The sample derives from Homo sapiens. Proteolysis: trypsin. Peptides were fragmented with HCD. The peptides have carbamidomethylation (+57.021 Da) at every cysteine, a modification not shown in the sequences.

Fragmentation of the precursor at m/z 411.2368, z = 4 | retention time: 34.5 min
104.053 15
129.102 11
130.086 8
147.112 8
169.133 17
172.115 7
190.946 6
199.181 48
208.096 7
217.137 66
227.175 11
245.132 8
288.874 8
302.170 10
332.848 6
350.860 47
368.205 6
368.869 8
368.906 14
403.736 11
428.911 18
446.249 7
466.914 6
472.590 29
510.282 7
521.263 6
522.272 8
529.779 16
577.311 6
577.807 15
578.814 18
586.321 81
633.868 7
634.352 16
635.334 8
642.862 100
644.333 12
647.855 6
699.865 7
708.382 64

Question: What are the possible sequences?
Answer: LLMIIHDRREFAK
Posterior probability: 0.99

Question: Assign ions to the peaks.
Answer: 104.053 = imm. M | 129.102 = y1-H2O | 130.086 = y1-NH3 | 147.112 = y1 | 199.181 = a2 | 217.137 = LM-CO internal | 227.175 = b2 | 245.132 = LM internal | 403.736 = y6^2 | 428.911 = y10^3 | 472.590 = y11^3 | 510.282 = y12^3 | 521.263 = y8-NH3^2 | 529.779 = y8^2 | 577.311 = y9-H2O^2 | 577.807 = y9-NH3^2 | 586.321 = y9^2 | 634.352 = y10-NH3^2 | 642.862 = y10^2 | 699.865 = y11-NH3^2 | 708.382 = y11^2

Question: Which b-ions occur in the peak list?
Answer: b2.

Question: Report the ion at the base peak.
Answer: At m/z 642.862: y10^2, corresponding to the last 10 residues (IIHDRREFAK), charge 2+.

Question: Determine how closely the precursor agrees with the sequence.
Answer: Computed m/z 411.2369, giving -0.2 ppm error.